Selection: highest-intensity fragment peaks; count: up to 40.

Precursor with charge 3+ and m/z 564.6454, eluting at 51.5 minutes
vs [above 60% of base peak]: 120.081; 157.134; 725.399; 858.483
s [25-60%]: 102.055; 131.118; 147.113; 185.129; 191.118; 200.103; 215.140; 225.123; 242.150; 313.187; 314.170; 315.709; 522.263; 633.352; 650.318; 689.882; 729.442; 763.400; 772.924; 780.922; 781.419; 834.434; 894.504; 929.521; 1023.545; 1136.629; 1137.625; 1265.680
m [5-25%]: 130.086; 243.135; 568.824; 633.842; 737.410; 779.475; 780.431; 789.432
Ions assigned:
imm. E: 102.055
y1-NH3: 130.086
y1: 147.113
int(AI-CO): 157.134
int(AI): 185.129
int(QA): 200.103
int(IE-CO): 215.140
b2-NH3: 225.123
b2: 242.150
int(IE): 243.135
b3: 313.187
int(AIE): 314.170
y9^2+: 568.824
y11^2+: 689.882
y12^2+: 725.399
b13^2+: 772.924
y6: 779.475
y13-H2O^2+: 780.431
y13-NH3^2+: 780.922
y13-NH3^2+ M+1: 781.419
y13^2+: 789.432
y7: 894.504
y8: 1023.545
y9: 1136.629
y9 M+1: 1137.625
y10: 1265.680
Leading candidate: IQAIELEDLLRYSK picked at isotope +1
Estimated probability: 0.85
Mods: none | Calculated mass: 1689.9301 Da | Matched intensity: 61% | Species: Homo sapiens | Observed mass: 1690.914 Da (M+1 peak) | Residues the ladder does not order: L9-S13

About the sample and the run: Sample organism: Homo sapiens. The protease here was trypsin. Precursors were fragmented using HCD.